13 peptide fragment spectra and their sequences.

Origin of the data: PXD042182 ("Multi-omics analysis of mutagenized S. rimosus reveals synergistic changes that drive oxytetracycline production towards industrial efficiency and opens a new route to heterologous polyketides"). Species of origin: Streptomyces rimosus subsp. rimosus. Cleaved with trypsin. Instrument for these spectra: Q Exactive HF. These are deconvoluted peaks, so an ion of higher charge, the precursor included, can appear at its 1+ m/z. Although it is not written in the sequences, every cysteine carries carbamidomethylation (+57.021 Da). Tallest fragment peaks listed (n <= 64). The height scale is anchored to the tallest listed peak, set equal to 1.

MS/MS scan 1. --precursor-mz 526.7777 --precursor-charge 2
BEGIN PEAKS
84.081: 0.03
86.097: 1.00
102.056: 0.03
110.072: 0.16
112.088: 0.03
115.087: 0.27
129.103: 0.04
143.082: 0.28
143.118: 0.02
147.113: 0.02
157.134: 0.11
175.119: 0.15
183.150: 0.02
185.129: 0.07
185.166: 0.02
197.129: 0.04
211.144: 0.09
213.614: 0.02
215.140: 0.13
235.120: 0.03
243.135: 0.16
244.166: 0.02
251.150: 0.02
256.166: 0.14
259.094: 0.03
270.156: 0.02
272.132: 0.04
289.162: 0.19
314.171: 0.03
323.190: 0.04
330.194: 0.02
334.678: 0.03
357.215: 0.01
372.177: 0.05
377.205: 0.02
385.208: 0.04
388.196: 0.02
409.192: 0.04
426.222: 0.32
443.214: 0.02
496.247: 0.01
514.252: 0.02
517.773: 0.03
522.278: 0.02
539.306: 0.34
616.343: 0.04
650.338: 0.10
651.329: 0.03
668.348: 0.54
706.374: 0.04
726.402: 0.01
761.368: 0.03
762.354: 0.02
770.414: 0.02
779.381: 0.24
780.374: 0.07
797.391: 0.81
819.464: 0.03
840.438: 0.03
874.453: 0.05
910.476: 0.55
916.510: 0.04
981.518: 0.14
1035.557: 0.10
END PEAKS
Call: AALEELHNR 99%
Modified residues: none | Molecular formula: C44H73N15O15 | Calculated mass: 1051.5411 Da
Fragment ions: imm L/I (86.097); imm E (102.056); imm H (110.072); imm R-17 (112.088); a2 (115.087); b2 (143.082); internal AL-28 (157.134); y1 (175.119); internal AL (185.129); internal LE-28 (215.140); internal LE (243.135); internal LH (251.150); b3 (256.166); internal EE (259.094); y4^2+ (270.156); y2 (289.162); internal ALE (314.171); y5^2+ (334.678); a4 (357.215); internal LEE (372.177); b4 (385.208); y3-17 (409.192); y3 (426.222); internal ALEE (443.214); b5 (514.252); prec-18^2+ (517.773); y4-17 (522.278); y4 (539.306); y5-18 (650.338); y5-17 (651.329); y5 (668.348); y6-18 (779.381); y6 (797.391); y7 (910.476); y8 (981.518)

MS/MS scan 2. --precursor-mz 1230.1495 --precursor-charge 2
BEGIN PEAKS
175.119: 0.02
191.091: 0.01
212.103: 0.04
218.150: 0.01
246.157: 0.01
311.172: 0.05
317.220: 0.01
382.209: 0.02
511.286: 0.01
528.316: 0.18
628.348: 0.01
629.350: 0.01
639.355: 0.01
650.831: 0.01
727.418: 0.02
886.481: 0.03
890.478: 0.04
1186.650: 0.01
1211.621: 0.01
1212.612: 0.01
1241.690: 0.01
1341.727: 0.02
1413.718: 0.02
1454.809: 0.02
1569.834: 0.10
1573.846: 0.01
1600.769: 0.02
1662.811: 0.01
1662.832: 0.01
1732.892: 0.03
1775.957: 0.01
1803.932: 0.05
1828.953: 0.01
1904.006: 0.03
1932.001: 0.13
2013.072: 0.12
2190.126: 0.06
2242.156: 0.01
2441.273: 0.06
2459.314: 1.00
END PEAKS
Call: LGVPYAERPGTTVIDYAQPNVAK 90%
Modified residues: none | Molecular formula: C111H175N29O34 | Calculated mass: 2458.2856 Da
Fragment ions: y2 (218.150); internal PNV (311.172); y3 (317.220); internal PNVA (382.209); y5-17 (511.286); y5 (528.316); y6-17 (639.355); y7 (727.418); b8 (886.481); y8 (890.478); b13 (1341.727); b14 (1454.809); b15 (1569.834); y15 (1573.846); b16 (1732.892); b17 (1803.932); a18 (1904.006); b18 (1932.001); y20 (2190.126); b21 (2242.156); prec (2459.314)

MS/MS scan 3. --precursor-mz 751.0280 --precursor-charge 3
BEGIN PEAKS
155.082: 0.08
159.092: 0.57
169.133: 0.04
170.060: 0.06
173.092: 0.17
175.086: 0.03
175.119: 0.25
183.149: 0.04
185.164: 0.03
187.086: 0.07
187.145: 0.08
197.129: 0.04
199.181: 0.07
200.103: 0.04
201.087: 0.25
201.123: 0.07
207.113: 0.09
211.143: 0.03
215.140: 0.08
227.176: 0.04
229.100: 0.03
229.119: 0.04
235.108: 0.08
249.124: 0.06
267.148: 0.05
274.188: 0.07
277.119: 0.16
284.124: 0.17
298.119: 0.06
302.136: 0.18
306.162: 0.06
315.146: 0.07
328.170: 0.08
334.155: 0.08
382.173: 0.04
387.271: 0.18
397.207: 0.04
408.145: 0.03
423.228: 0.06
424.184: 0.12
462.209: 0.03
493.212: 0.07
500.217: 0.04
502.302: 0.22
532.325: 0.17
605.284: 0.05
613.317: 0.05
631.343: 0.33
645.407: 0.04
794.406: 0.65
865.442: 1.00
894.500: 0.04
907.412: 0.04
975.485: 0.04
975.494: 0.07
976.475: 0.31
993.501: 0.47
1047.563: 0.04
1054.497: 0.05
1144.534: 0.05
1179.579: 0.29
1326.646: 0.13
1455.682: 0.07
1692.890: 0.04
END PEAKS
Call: AETLSFFEFWQAYEDIVR 99%
Modified residues: none | Molecular formula: C107H147N23O31 | Calculated mass: 2250.0633 Da
Fragment ions: imm W (159.092); a2 (173.092); y1 (175.119); internal TL-28 (187.145); internal TL-18 (197.129); internal QA (200.103); b2 (201.087); internal LS (201.123); internal SF-28 (207.113); internal TL (215.140); internal DI (229.119); internal SF (235.108); internal FE-28 (249.124); y2 (274.188); internal FE (277.119); b3-18 (284.124); b3 (302.136); internal FW-28 (306.162); internal WQ (315.146); internal FW (334.155); y3 (387.271); b4-18 (397.207); y4 (502.302); y5 (631.343); y6 (794.406); y7 (865.442); b8-18 (907.412); y15^2+ (975.485); y8-17 (976.475); y8 (993.501); b9-18 (1054.497); y9 (1179.579); y10 (1326.646); y11 (1455.682)

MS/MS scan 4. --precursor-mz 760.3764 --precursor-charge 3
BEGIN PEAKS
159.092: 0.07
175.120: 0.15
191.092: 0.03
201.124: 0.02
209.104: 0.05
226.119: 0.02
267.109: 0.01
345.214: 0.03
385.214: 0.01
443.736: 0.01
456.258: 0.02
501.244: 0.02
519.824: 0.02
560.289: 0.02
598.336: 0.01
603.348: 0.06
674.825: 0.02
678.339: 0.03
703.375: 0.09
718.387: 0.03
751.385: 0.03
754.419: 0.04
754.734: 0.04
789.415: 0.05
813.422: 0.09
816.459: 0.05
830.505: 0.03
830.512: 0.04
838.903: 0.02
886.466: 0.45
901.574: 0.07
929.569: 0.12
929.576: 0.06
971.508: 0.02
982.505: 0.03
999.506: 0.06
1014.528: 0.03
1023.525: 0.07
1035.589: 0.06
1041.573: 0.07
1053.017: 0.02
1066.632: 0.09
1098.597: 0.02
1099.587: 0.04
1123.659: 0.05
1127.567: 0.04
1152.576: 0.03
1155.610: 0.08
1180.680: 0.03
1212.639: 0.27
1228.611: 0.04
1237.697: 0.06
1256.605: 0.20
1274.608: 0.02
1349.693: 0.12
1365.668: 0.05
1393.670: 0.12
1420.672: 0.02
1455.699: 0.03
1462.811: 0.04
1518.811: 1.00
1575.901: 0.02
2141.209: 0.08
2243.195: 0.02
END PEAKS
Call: RAVEAAGGTWQEHPADTVIDR 99%
Modified residues: none | Molecular formula: C97H151N31O33 | Calculated mass: 2278.1091 Da
Fragment ions: imm W (159.092); y1 (175.120); y8^2+ (443.736); b4 (456.258); b6 (598.336); y5 (603.348); y6 (718.387); y7 (789.415); b9 (813.422); b16^2+ (838.903); y8 (886.466); a10 (971.508); b10 (999.506); y9 (1023.525); b20^2+ (1053.017); b11 (1127.567); y10 (1152.576); a12 (1228.611); b12 (1256.605); a13 (1365.668); b13 (1393.670)

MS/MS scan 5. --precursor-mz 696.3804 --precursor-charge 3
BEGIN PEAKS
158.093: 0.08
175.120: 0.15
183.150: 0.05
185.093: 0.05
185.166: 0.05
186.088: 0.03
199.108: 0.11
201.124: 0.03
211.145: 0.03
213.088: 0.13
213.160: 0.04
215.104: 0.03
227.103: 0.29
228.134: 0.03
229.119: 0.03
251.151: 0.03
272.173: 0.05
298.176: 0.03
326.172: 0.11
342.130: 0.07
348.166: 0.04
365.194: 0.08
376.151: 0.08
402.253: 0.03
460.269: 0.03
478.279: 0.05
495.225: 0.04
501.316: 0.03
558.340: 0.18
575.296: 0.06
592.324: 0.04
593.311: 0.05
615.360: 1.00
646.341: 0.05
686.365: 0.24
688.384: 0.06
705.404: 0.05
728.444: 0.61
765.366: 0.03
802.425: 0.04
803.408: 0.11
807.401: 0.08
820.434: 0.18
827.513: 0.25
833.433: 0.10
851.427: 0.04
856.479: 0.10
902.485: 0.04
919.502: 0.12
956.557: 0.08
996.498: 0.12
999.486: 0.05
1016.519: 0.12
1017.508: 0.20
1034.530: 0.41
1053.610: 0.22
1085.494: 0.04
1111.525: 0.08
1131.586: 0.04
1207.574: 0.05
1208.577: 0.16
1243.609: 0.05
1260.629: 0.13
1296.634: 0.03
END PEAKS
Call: QVHLNLDVDPEVLGGVQVR 99%
Modified residues: none | Molecular formula: C91H151N27O29 | Calculated mass: 2086.1171 Da
Fragment ions: y1-17 (158.093); y1 (175.120); internal DP-28 (185.093); internal VL-28 (185.166); internal PE-28 (199.108); internal LD-28 (201.124); internal DP (213.088); internal VL (213.160); internal DV (215.104); internal PE (227.103); b2 (228.134); internal LD (229.119); internal HL (251.151); internal PEV (326.172); internal DPE (342.130); b3-17 (348.166); b3 (365.194); b4-18 (460.269); b4 (478.279); y4 (501.316); y5 (558.340); b5-17 (575.296); b5 (592.324); y6 (615.360); b6-17 (688.384); b6 (705.404); y7 (728.444); b7-18 (802.425); b7-17 (803.408); b7 (820.434); y8 (827.513); b8-17 (902.485); b8 (919.502); y9 (956.557); b9-18 (1016.519); b9-17 (1017.508); b9 (1034.530); y10 (1053.610); b10 (1131.586); b11-17 (1243.609); b11 (1260.629)

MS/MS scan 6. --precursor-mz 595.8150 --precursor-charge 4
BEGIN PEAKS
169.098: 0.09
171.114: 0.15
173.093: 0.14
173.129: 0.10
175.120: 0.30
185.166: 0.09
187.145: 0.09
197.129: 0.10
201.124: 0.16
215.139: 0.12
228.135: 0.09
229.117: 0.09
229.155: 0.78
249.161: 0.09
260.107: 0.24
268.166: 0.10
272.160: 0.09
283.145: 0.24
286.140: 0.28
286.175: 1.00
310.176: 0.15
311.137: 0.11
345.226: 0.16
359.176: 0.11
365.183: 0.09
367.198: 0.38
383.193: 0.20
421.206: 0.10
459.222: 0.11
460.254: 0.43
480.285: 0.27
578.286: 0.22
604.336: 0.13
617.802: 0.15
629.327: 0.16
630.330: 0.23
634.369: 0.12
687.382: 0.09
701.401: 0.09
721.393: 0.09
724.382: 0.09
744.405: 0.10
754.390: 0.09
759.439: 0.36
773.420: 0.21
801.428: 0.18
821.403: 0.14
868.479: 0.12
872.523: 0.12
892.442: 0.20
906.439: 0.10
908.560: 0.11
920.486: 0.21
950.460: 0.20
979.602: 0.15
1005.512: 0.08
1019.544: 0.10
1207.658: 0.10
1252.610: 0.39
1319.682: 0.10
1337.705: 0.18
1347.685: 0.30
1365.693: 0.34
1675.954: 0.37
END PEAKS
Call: ELGEHLHHELGLLTGGGAVDAVR 90%
Modified residues: none | Molecular formula: C103H166N32O33 | Calculated mass: 2379.2295 Da
Fragment ions: y1 (175.120); a2 (215.139); internal GAV (228.135); a3 (272.160); internal AVD (286.140); y3 (345.226); y4 (460.254); b11-18^2+ (617.802); y7 (687.382); y8 (744.405); y9 (801.428); b11 (1252.610); a12 (1337.705); b12-18 (1347.685); b12 (1365.693)

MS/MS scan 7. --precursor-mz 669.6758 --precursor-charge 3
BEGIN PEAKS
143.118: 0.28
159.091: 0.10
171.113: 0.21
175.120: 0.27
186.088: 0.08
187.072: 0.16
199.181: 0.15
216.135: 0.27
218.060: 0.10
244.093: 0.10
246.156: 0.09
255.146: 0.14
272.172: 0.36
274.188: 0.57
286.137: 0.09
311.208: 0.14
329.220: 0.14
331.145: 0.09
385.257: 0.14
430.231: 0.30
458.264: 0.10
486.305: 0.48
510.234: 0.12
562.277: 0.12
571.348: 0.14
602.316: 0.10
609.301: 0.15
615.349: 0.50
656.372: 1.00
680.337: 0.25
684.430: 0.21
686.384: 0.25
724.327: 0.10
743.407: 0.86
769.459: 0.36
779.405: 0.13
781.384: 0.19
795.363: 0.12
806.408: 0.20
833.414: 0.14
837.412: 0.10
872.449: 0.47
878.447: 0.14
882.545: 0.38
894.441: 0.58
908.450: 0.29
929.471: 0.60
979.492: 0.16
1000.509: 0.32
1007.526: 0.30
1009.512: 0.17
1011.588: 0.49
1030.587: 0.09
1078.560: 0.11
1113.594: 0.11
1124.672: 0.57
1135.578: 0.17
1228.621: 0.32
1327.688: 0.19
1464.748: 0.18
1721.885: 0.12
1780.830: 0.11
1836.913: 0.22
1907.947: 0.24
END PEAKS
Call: VADSGLHVDIAGEGAETLPR 99%
Modified residues: none | Molecular formula: C85H139N25O31 | Calculated mass: 2006.0069 Da
Fragment ions: a2 (143.118); b2 (171.113); y1 (175.120); internal AD (187.072); internal GEG (244.093); y2-17 (255.146); y2 (272.172); y3 (385.257); y4 (486.305); y5 (615.349); b7 (680.337); y6 (686.384); y7 (743.407); b8 (779.405); y8 (872.449); b9 (894.441); y9 (929.471); y10 (1000.509); b10 (1007.526); b11 (1078.560); y11 (1113.594); b12 (1135.578); y12 (1228.621); y13 (1327.688); y14 (1464.748); y17 (1721.885); y18 (1836.913); y19 (1907.947)

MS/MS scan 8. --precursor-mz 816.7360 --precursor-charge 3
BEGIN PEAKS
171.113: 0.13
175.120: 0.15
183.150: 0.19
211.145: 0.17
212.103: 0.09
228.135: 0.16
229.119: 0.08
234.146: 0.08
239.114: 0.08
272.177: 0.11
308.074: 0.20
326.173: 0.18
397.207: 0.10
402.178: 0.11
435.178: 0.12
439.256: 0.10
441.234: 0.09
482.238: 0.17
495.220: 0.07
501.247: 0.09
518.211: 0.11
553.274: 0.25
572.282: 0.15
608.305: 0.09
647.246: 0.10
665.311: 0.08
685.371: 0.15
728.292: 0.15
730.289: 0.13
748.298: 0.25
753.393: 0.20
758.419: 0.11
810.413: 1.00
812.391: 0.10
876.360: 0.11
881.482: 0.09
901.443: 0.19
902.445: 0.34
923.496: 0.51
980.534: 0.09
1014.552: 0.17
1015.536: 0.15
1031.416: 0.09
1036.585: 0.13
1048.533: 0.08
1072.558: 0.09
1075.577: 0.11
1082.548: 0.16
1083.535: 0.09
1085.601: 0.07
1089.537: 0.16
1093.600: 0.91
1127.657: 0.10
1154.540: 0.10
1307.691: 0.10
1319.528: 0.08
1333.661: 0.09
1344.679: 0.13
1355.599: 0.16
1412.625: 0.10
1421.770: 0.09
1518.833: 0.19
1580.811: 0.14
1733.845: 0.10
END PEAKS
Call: M(+15.99)CPIETPEGPNIGLIGSLASYGR 99%
Modified residues: oxidation on M1 | Molecular formula: C105H170N28O35S2 | Calculated mass: 2447.1825 Da
Fragment ions: internal IG (171.113); y1 (175.120); internal PI-28 (183.150); internal PI (211.145); internal PN (212.103); internal NI (228.135); b2 (308.074); internal PIET (441.234); y4 (482.238); internal PEGPN (495.220); b4 (518.211); y5 (553.274); internal PEGPNI (608.305); b5 (647.246); b6-18 (730.289); b6 (748.298); y7 (753.393); y8 (810.413); y9 (923.496); b9 (1031.416); y10 (1036.585); y11 (1093.600); b12 (1355.599); b13 (1412.625)

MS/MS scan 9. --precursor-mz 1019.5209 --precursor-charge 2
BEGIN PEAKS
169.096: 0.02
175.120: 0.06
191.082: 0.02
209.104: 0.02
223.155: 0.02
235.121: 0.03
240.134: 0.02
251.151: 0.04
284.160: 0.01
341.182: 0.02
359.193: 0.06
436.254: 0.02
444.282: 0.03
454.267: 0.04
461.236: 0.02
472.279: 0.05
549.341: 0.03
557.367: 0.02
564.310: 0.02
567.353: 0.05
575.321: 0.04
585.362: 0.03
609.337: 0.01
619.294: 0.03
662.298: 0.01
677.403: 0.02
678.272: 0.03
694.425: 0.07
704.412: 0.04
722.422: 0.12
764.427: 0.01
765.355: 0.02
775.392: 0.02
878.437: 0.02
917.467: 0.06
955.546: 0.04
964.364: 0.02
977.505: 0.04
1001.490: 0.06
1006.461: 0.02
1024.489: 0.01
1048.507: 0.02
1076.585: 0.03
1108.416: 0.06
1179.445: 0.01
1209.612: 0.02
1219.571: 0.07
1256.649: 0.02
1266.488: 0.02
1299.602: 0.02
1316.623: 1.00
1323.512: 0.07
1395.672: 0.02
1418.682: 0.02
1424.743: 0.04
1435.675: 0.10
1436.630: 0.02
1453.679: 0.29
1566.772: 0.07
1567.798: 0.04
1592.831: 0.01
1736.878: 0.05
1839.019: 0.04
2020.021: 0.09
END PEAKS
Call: TTVGILHPGNMGAAVAACAAR 99%
Modified residues: only the fixed ones | Molecular formula: C85H144N28O26S2 | Calculated mass: 2037.0248 Da
Fragment ions: y1 (175.120); internal LH-28 (223.155); internal HP (235.121); internal LH (251.151); b3-18 (284.160); b4-18 (341.182); b4 (359.193); a5 (444.282); b5-18 (454.267); b5 (472.279); a6 (557.367); b6-18 (567.353); b6 (585.362); a7 (694.425); b7-18 (704.412); b7 (722.422); y10 (917.467); y11 (1048.507); y13 (1219.571); y14-17 (1299.602); y14 (1316.623); y15 (1453.679); y16 (1566.772); y18 (1736.878)

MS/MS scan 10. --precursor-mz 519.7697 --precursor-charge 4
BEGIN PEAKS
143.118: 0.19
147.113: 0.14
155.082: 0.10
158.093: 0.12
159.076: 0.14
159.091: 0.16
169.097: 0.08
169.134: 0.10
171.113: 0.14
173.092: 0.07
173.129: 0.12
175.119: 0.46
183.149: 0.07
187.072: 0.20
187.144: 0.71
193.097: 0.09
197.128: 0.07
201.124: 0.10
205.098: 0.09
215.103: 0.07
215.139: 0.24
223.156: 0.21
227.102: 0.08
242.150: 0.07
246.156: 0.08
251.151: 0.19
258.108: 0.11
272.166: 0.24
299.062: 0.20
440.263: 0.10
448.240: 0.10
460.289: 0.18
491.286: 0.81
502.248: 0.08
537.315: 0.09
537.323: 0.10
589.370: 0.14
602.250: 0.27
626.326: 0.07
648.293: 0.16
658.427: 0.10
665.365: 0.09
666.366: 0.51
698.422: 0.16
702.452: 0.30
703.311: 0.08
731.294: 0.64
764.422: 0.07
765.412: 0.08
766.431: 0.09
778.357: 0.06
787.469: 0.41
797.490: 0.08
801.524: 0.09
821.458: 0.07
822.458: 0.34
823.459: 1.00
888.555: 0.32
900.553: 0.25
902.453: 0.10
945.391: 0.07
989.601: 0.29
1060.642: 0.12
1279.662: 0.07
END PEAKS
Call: SDRQDEVDAATSVINSLKK 99%
Modified residues: none | Molecular formula: C85H146N26O34 | Calculated mass: 2075.0495 Da
Fragment ions: y1 (147.113); y5^3+ (197.128); internal DAA (258.108); y5 (589.370); b5 (602.250); y6 (702.452); b6 (731.294); y7 (801.524); y8 (888.555); b8 (945.391); y9 (989.601); y10 (1060.642)

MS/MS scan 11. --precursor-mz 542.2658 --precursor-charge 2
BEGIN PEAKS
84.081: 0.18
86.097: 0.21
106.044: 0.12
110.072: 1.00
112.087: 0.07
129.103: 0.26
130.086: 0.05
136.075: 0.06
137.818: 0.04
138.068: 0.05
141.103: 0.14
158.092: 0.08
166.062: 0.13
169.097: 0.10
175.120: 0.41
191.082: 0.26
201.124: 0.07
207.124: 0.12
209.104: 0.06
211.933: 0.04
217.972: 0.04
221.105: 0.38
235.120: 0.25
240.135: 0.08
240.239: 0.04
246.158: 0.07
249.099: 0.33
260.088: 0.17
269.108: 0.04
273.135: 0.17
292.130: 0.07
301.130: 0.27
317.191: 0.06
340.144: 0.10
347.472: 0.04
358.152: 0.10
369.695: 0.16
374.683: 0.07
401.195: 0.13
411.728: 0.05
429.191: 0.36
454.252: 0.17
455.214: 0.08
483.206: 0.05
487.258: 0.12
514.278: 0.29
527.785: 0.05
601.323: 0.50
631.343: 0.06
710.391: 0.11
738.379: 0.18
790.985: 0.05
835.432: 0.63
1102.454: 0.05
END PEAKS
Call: (-17.03)-QHPHFHAAR 99%
Modified residues: cyclisation to pyroglutamate on the N-terminus | Molecular formula: C49H66N18O11 | Calculated mass: 1082.5158 Da
Fragment ions: imm H (110.072); imm R-17 (112.087); y1-17 (158.092); y1 (175.120); internal HP-28 (207.124); internal HA (209.104); a2 (221.105); internal HP (235.120); y2 (246.158); b2 (249.099); y3 (317.191); y6^2+ (369.695); y4 (454.252); b8^2+ (455.214); b4 (483.206); y5 (601.323); y6 (738.379); y7 (835.432)

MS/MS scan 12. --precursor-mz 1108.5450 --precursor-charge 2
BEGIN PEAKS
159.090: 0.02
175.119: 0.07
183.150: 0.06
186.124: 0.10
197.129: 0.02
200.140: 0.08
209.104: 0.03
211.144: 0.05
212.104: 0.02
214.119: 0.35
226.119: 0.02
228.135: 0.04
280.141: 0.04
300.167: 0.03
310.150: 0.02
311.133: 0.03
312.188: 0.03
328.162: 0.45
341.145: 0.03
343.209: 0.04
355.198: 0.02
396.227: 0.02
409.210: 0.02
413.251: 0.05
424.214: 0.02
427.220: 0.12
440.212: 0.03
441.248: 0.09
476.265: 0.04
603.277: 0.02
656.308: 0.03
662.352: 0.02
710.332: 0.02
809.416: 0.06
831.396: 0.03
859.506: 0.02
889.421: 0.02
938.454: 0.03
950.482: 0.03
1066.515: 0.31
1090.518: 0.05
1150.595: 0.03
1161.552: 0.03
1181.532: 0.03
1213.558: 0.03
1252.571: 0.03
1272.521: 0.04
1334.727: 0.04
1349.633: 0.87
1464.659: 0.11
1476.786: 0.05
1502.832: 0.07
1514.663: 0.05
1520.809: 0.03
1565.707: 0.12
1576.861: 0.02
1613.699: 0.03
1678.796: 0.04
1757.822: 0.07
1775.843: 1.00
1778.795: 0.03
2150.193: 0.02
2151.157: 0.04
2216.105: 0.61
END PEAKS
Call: NVNIPLTDPADGAEFWAMVR 99%
Modified residues: none | Molecular formula: C99H150N26O30S | Calculated mass: 2215.0732 Da
Fragment ions: imm W (159.090); y1 (175.119); internal IP-28 (183.150); a2 (186.124); internal NI-28 (200.140); internal IP (211.144); b2 (214.119); internal NI (228.135); a3 (300.167); b3-18 (310.150); b3-17 (311.133); b3 (328.162); internal PADG (341.145); a4 (413.251); internal PLTD (427.220); b4 (441.248); y4 (476.265); y6 (809.416); y7 (938.454); y9 (1066.515); y10 (1181.532); y11 (1252.571); y12 (1349.633); y13 (1464.659); y14 (1565.707); y15 (1678.796); y16-18 (1757.822); y16 (1775.843)

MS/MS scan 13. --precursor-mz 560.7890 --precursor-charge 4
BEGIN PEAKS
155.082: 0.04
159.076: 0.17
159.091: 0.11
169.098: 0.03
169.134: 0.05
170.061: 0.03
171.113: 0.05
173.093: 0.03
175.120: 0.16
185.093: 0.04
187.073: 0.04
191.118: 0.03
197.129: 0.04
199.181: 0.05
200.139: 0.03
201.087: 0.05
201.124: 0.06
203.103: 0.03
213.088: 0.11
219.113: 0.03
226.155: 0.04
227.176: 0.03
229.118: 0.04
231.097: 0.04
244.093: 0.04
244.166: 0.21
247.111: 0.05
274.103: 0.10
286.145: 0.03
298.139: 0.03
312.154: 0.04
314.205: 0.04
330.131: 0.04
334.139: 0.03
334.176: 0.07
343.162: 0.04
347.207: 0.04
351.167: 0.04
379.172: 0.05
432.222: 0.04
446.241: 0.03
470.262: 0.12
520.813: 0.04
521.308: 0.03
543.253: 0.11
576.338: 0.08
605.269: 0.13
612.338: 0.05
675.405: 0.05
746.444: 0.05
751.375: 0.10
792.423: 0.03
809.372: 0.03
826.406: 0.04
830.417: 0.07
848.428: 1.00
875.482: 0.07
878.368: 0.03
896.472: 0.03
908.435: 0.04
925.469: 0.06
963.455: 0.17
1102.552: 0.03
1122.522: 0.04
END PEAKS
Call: WNIHFQVPDVEEAVETAKK 90%
Modified residues: none | Molecular formula: C102H154N26O31 | Calculated mass: 2239.1273 Da
Fragment ions: imm W (159.091); y5 (576.338); y6 (675.405); y7 (746.444); b6-17 (809.372); b6 (826.406); y8 (875.482); b7-17 (908.435); b7 (925.469)